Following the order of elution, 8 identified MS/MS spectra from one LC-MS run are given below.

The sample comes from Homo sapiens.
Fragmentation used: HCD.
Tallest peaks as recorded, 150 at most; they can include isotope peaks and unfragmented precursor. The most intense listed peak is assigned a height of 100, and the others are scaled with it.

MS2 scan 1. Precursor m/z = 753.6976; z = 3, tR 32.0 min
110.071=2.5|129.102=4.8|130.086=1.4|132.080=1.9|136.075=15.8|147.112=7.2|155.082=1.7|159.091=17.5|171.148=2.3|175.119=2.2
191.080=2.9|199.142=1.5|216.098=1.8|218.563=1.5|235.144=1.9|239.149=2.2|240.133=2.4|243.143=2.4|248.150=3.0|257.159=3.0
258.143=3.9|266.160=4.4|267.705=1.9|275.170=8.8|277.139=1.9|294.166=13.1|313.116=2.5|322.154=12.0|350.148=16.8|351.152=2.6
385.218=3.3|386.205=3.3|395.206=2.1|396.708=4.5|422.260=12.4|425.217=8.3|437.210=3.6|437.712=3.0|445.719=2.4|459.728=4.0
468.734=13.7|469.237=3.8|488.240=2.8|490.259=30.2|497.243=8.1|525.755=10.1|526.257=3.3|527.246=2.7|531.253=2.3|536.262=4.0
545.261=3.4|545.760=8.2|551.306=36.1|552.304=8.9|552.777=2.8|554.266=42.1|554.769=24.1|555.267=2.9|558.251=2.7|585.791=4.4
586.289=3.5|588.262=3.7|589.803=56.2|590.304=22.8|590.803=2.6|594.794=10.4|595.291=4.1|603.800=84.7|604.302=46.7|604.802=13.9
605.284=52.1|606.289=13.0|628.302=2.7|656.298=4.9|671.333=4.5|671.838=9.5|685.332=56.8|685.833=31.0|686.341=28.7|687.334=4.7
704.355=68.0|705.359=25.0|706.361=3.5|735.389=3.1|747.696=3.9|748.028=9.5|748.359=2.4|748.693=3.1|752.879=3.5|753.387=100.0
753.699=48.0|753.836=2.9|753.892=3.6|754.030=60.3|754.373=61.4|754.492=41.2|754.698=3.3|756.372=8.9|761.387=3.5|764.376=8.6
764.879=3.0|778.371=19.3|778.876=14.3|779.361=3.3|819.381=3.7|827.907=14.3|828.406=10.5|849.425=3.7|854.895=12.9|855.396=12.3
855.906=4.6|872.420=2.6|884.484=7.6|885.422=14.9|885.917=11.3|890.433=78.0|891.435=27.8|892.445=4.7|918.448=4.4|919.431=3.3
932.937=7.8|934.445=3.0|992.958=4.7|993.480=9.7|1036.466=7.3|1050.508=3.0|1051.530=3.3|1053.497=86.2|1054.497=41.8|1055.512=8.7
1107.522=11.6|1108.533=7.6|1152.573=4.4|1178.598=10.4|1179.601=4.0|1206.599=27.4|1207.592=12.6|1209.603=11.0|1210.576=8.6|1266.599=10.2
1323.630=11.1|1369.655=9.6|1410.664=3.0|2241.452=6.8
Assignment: RHKEPGSGSGGGVYWVDSQQK, almost certain, 99%
Chemical formula: C97H147N31O32
Precursor error: -5.3 ppm
Matched intensity: 75%
Protein: Exosome complex component RRP40 (EXOSC3, Q9NQT5)
Location: 87-107
Explained peaks: 147.11 y1+, 275.17 y2+, 490.26 y4+, 605.28 y5+, 704.36 y6+, 890.43 y7+, 445.72 y7++, 1053.50 y8+, 527.25 y8++, 1152.57 y9+, 1266.60 y11+, 1323.63 y12+, 1410.66 y13+, 854.90 y17++, 919.43 y18++, 294.17 b2+, 422.26 b3+, 551.31 b4+, 396.71 b7++, 849.43 b8+, 425.22 b8++, 468.73 b9++, 993.48 b10+, 497.24 b10++, 1050.51 b11+, 525.76 b11++, 1107.52 b12+, 554.27 b12++, 1206.60 b13+, 603.80 b13++, 1369.66 b14+, 685.33 b14++, 778.37 b15++, 827.91 b16++, 885.42 b17++, 992.96 b19++, 129.10 y1-H2O+, 130.09 y1-NH3+, 257.16 y2-H2O+, 258.14 y2-NH3+, 385.22 y3-H2O+, 386.21 y3-NH3+, 588.26 y5-NH3+, 687.33 y6-NH3+, 872.42 y7-H2O+, 437.21 y7-NH3++, 1036.47 y8-NH3+, 277.14 b2-NH3+, 918.45 b9-H2O+, 459.73 b9-H2O++, 488.24 b10-H2O++, 545.26 b12-H2O++, 545.76 b12-NH3++, 594.79 b13-H2O++, 819.38 b16-NH3++, 1178.60 a13+, 747.70 precursor-H2O+++, 748.03 precursor-NH3+++, 753.70 precursor+++, 155.08 PG internal, 216.10 SQ internal, 266.16 HK internal, 322.15 YW-CO internal, 350.15 YW internal, 110.07 immonium H, 136.08 immonium Y, 159.09 immonium W, 351.15 YW internal isotope, 437.71 y7-NH3++ isotope, 469.24 b9++ isotope, 526.26 b11++ isotope, 552.30 b4+ isotope, 554.77 b12++ isotope, 555.27 b12++ 2nd isotope, 595.29 b13-H2O++ isotope, 604.30 b13++ isotope, 604.80 b13++ 2nd isotope, 606.29 y5+ isotope, 685.83 b14++ isotope, 686.34 b14++ 2nd isotope, 705.36 y6+ isotope, 706.36 y6+ 2nd isotope, 748.36 precursor-NH3+++ isotope, 748.69 precursor-NH3+++ 2nd isotope, 754.03 precursor+++ isotope, 778.88 b15++ isotope, 828.41 b16++ isotope, 855.40 y17++ isotope, 855.91 y17++ 2nd isotope, 885.92 b17++ isotope, 891.44 y7+ isotope, 892.45 y7+ 2nd isotope, 1054.50 y8+ isotope, 1108.53 b12+ isotope, 1179.60 a13+ isotope

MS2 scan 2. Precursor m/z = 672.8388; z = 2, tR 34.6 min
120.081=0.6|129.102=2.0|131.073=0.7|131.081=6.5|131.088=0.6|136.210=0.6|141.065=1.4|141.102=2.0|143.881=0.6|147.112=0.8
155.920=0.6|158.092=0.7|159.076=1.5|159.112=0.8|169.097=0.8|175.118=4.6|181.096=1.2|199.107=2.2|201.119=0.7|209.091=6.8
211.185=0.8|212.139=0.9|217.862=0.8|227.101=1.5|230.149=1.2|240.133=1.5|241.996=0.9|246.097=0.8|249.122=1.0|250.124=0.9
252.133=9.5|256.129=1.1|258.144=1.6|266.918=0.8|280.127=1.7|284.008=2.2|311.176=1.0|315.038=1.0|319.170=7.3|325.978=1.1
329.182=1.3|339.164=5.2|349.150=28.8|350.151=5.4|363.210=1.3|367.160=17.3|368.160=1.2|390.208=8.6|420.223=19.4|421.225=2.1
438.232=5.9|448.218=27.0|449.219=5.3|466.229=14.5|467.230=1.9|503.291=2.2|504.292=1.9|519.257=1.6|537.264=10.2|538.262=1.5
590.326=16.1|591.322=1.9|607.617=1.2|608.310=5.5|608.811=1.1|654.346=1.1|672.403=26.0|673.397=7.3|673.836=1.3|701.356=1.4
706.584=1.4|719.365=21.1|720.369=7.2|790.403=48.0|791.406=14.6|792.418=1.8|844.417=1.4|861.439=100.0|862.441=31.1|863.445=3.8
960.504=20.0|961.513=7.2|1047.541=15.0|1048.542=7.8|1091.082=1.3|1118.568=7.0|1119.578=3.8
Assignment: EPASVAAESLAGSR, almost certain, 99%
Chemical formula: C55H93N17O22
Precursor error: -3.8 ppm
Matched intensity: 70%
Protein: Exosome complex component RRP40 (EXOSC3, Q9NQT5)
Location: 3-16
Explained peaks: 175.12 y1+, 319.17 y3+, 390.21 y4+, 503.29 y5+, 590.33 y6+, 719.37 y7+, 790.40 y8+, 861.44 y9+, 960.50 y10+, 1047.54 y11+, 1118.57 y12+, 608.31 y13++, 227.10 b2+, 158.09 y1-NH3+, 701.36 y7-H2O+, 844.42 y9-NH3+, 209.09 b2-H2O+, 280.13 b3-H2O+, 367.16 b4-H2O+, 466.23 b5-H2O+, 537.26 b6-H2O+, 199.11 a2+, 131.08 AS-CO internal, 141.07 AS-H2O internal, 141.10 PA-CO internal, 159.08 AS internal, 169.10 PA internal, 240.13 ASV-H2O internal, 256.13 PAS internal, 258.14 ASV internal, 329.18 ASVA internal, 368.16 b4-H2O+ isotope, 467.23 b5-H2O+ isotope, 538.26 b6-H2O+ isotope, 608.81 y13++ isotope, 720.37 y7+ isotope, 791.41 y8+ isotope, 862.44 y9+ isotope, 863.45 y9+ 2nd isotope, 961.51 y10+ isotope, 1048.54 y11+ isotope, 1119.58 y12+ isotope

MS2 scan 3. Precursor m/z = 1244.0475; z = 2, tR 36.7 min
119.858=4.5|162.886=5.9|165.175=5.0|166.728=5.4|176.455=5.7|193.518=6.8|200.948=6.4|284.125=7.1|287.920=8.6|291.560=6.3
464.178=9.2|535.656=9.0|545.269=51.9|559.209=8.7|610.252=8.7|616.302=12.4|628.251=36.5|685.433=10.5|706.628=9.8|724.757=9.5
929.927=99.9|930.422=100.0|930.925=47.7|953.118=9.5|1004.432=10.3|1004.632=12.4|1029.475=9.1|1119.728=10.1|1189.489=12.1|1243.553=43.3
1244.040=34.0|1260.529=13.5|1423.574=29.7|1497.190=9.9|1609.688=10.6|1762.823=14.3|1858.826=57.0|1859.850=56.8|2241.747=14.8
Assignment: GPEESQPPQLYAADEEEAPGTRD as its M+1 isotope, highly likely, 90%
Chemical formula: C104H156N28O43
Matched intensity: 63%
Protein: Exosome complex component MTR3 (EXOSC6, Q5RKV6)
Location: 10-32
Explained peaks: 545.27 y5+, 616.30 y6+, 1189.49 y11+, 1260.53 y12+, 1423.57 y13+, 1858.83 y17+, 929.93 y17++, 284.13 b3+, 628.25 b6+, 610.25 b6-H2O+, 1243.55 precursor++, 930.42 y17++ isotope, 930.93 y17++ 2nd isotope

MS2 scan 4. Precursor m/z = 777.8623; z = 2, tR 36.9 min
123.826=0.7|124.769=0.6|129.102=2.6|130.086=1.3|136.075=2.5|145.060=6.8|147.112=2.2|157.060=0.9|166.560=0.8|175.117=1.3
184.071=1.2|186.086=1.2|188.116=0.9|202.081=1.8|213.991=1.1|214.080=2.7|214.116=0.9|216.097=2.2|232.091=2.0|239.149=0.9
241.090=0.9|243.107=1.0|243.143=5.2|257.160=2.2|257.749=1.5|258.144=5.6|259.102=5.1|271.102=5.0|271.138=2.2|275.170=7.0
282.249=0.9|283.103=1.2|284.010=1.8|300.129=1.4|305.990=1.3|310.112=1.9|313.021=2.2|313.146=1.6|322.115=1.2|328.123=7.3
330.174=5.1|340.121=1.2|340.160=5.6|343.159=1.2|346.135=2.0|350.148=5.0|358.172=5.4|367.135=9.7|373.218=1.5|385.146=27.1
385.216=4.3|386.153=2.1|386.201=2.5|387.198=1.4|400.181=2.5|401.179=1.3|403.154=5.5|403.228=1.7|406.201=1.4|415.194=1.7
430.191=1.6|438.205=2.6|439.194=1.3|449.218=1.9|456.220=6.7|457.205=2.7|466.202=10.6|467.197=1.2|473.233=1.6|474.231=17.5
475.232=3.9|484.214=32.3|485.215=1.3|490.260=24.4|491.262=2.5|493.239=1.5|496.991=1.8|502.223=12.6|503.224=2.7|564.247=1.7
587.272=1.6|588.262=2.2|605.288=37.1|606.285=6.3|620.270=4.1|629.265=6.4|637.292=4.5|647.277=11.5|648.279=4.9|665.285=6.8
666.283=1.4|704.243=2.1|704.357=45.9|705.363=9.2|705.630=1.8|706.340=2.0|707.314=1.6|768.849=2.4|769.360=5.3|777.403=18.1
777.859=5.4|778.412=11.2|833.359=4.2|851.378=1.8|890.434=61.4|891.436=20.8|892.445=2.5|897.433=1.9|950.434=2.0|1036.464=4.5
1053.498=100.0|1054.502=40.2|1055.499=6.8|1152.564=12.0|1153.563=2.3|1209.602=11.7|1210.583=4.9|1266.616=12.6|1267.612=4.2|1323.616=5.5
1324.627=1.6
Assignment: SGSGGGVYWVDSQQK, almost certain, 99%
Chemical formula: C67H99N19O24
Precursor error: -0.6 ppm
Matched intensity: 78%
Protein: Exosome complex component RRP40 (EXOSC3, Q9NQT5)
Location: 93-107
Explained peaks: 147.11 y1+, 275.17 y2+, 403.23 y3+, 490.26 y4+, 605.29 y5+, 704.36 y6+, 890.43 y7+, 1053.50 y8+, 1152.56 y9+, 1266.62 y11+, 1323.62 y12+, 145.06 b2+, 232.09 b3+, 346.14 b5+, 403.15 b6+, 502.22 b7+, 665.29 b8+, 950.43 b10+, 129.10 y1-H2O+, 130.09 y1-NH3+, 257.16 y2-H2O+, 258.14 y2-NH3+, 385.22 y3-H2O+, 386.20 y3-NH3+, 473.23 y4-NH3+, 587.27 y5-H2O+, 588.26 y5-NH3+, 1036.46 y8-NH3+, 214.08 b3-H2O+, 271.10 b4-H2O+, 328.12 b5-H2O+, 385.15 b6-H2O+, 484.21 b7-H2O+, 647.28 b8-H2O+, 833.36 b9-H2O+, 474.23 a7+, 637.29 a8+, 768.85 precursor-H2O++, 777.86 precursor++, 184.07 GSG-H2O internal, 202.08 GSG internal, 214.12 GGV internal, 216.10 SQ internal, 259.10 GSGG internal, 271.14 GGGV internal, 350.15 YW internal, 401.18 WVD internal, 430.19 VDSQ internal, 449.22 VYW internal, 564.25 YWVD internal, 136.08 immonium Y, 386.15 b6-H2O+ isotope, 475.23 a7+ isotope, 485.22 b7-H2O+ isotope, 491.26 y4+ isotope, 503.22 b7+ isotope, 648.28 b8-H2O+ isotope, 666.28 b8+ isotope, 705.36 y6+ isotope, 891.44 y7+ isotope, 892.45 y7+ 2nd isotope, 1054.50 y8+ isotope, 1055.50 y8+ 2nd isotope, 1153.56 y9+ isotope, 1267.61 y11+ isotope, 1324.63 y12+ isotope

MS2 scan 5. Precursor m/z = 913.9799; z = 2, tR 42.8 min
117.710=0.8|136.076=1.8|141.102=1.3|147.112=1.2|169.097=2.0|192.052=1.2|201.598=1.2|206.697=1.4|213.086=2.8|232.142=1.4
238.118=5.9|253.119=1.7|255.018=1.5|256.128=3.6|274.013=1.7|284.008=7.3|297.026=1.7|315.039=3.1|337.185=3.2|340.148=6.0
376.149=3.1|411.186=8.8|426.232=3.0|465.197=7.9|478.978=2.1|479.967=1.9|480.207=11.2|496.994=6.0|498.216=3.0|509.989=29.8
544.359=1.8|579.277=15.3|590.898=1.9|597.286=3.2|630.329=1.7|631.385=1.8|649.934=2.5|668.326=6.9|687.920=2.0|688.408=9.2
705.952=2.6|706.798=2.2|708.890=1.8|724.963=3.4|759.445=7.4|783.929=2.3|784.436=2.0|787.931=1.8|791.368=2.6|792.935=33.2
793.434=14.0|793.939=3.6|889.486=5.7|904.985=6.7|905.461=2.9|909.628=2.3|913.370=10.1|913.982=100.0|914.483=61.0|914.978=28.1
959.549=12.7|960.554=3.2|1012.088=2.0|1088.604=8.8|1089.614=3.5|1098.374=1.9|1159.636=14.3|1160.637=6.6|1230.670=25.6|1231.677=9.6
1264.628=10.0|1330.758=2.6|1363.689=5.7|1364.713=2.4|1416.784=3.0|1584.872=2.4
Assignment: [+42.0106]-AEPASVAAESLAGSRARAA, highly likely, 90%
Chemical formula: C75H127N25O28
Precursor error: +9.3 ppm
Matched intensity: 70%
Protein: Exosome complex component RRP40 (EXOSC3, Q9NQT5)
Location: 2-20
Explained peaks: 759.45 y8+, 959.55 y10+, 1088.60 y11+, 1159.64 y12+, 1230.67 y13+, 1416.78 y15+, 708.89 y15++, 1584.87 y17+, 792.94 y17++, 340.15 b3+, 411.19 b4+, 498.22 b5+, 597.29 b6+, 668.33 b7+, 783.93 y17-H2O++, 480.21 b5-H2O+, 579.28 b6-H2O+, 904.99 precursor-H2O++, 905.46 precursor-NH3++, 913.98 precursor++, 784.44 y17-H2O++ isotope, 793.43 y17++ isotope, 793.94 y17++ 2nd isotope, 914.48 precursor++ isotope, 914.98 precursor++ 2nd isotope, 960.55 y10+ isotope, 1089.61 y11+ isotope, 1160.64 y12+ isotope, 1231.68 y13+ isotope

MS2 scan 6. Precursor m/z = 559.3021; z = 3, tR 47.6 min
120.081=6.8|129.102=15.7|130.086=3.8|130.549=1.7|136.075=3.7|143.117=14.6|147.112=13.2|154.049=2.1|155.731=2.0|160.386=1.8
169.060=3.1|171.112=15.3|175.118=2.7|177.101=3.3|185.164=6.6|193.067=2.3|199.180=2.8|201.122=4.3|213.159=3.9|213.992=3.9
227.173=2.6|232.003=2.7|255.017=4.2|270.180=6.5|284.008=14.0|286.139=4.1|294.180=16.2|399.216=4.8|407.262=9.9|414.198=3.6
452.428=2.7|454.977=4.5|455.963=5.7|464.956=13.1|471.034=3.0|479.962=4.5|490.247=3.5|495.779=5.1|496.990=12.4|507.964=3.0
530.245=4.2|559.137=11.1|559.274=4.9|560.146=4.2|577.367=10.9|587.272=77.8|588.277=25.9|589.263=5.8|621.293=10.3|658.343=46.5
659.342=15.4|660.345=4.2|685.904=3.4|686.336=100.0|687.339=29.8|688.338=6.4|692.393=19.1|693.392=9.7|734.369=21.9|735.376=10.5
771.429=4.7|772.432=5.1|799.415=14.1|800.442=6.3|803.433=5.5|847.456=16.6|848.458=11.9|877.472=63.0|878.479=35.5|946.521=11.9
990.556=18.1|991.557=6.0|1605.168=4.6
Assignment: RANGMGVIGQDGLLFK, almost certain, 99%
Chemical formula: C73H122N22O21S
Precursor error: -1.8 ppm
Matched intensity: 72%
Protein: Exosome complex component RRP40 (EXOSC3, Q9NQT5)
Location: 186-201
Explained peaks: 147.11 y1+, 294.18 y2+, 407.26 y3+, 577.37 y5+, 692.39 y6+, 877.47 y8+, 990.56 y9+, 495.78 y9++, 530.25 b5+, 587.27 b6+, 686.34 b7+, 799.42 b8+, 129.10 y1-H2O+, 130.09 y1-NH3+, 559.27 a6+, 658.34 a7+, 771.43 a8+, 143.12 IG-CO internal, 171.11 IG internal, 185.16 VI-CO internal, 199.18 LL-CO internal, 213.16 VI internal, 227.17 LL internal, 270.18 GVI internal, 286.14 DGL internal, 414.20 IGQD internal, 120.08 immonium F, 588.28 b6+ isotope, 659.34 a7+ isotope, 660.35 a7+ 2nd isotope, 687.34 b7+ isotope, 688.34 b7+ 2nd isotope, 693.39 y6+ isotope, 878.48 y8+ isotope, 991.56 y9+ isotope

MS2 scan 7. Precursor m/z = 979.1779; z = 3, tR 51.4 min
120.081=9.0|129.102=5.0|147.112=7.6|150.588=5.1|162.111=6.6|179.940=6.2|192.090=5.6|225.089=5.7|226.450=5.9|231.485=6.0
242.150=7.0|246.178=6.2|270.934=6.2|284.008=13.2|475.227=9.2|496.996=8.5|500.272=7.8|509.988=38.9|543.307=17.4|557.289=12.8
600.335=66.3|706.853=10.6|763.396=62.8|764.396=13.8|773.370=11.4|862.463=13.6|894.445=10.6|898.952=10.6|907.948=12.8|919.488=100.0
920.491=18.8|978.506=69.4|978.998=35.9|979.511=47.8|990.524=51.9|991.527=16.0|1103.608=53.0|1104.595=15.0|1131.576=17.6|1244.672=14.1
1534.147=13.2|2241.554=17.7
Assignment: LLSRPDGSASFLQGDTSVLAGVYGPAEVK as its M+1 isotope, highly likely, 90%
Chemical formula: C130H208N34O43
Matched intensity: 59%
Protein: Exosome complex component RRP46 (EXOSC5, Q9NQT4)
Location: 37-65
Explained peaks: 147.11 y1+, 246.18 y2+, 543.31 y5+, 600.34 y6+, 763.40 y7+, 862.46 y8+, 919.49 y9+, 990.52 y10+, 1103.61 y11+, 1131.58 b11+, 1244.67 b12+, 129.10 y1-H2O+, 557.29 b11-H2O++, 706.85 b14-NH3++, 907.95 b18-NH3++, 242.15 LQ internal, 120.08 immonium F, 764.40 y7+ isotope, 920.49 y9+ isotope, 991.53 y10+ isotope

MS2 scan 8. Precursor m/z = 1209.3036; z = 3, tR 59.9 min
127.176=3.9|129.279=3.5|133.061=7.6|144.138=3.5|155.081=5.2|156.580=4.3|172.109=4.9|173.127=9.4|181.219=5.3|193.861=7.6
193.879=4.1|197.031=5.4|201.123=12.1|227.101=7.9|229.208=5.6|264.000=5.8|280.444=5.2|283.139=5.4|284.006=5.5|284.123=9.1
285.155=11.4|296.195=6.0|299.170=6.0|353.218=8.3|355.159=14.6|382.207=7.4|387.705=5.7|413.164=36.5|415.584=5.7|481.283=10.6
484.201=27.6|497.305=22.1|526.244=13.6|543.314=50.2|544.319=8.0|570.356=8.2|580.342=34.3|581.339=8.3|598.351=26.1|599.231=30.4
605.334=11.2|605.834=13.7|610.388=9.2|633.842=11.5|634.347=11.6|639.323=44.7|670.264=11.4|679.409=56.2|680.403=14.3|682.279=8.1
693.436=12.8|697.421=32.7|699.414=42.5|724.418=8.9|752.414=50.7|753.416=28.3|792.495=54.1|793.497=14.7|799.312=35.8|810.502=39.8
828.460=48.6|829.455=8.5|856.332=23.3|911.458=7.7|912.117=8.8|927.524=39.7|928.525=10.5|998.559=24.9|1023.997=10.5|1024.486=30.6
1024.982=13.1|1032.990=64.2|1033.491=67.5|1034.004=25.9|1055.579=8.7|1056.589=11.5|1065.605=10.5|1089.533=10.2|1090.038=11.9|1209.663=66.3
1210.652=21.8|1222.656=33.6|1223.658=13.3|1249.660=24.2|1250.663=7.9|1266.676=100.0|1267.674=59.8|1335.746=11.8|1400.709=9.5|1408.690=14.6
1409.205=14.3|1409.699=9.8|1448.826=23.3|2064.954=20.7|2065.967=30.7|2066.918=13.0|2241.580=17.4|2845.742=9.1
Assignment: TVLGQVVLPGEELLLPEQEDAEGPGGAVERPLSLN, almost certain, 99%
Chemical formula: C159H261N41O55
Precursor error: +0.1 ppm
Matched intensity: 70%
Protein: Exosome complex component RRP40 (EXOSC3, Q9NQT5)
Location: 22-56
Explained peaks: 133.06 y1+, 543.31 y5+, 699.41 y6+, 828.46 y7+, 927.52 y8+, 998.56 y9+, 1055.58 y10+, 605.33 y12++, 1266.68 y13+, 633.84 y13++, 2064.95 y20+, 1032.99 y20++, 1089.53 y21++, 1408.69 y27++, 201.12 b2+, 598.35 b6+, 697.42 b7+, 810.50 b8+, 1222.66 b12+, 1335.75 b13+, 1448.83 b14+, 1249.66 y13-NH3+, 1024.00 y20-H2O++, 1024.49 y20-NH3++, 296.20 b3-H2O+, 353.22 b4-H2O+, 481.28 b5-H2O+, 580.34 b6-H2O+, 679.41 b7-H2O+, 680.40 b7-NH3+, 792.50 b8-H2O+, 173.13 a2+, 570.36 a6+, 155.08 PG internal, 227.10 PE internal, 283.14 PGGA internal, 284.12 PGE internal, 285.16 GQV internal, 299.17 LGQ internal, 355.16 PEQ internal, 382.21 PGGAV internal, 413.16 PGEE internal, 484.20 PEQE internal, 599.23 PEQED internal, 670.26 PEQEDA internal, 544.32 y5+ isotope, 605.83 y12++ isotope, 634.35 y13++ isotope, 793.50 b8-H2O+ isotope, 928.53 y8+ isotope, 1024.98 y20-NH3++ isotope, 1033.49 y20++ isotope, 1056.59 y10+ isotope, 1090.04 y21++ isotope, 1223.66 b12+ isotope, 1250.66 y13-NH3+ isotope, 1267.67 y13+ isotope, 2065.97 y20+ isotope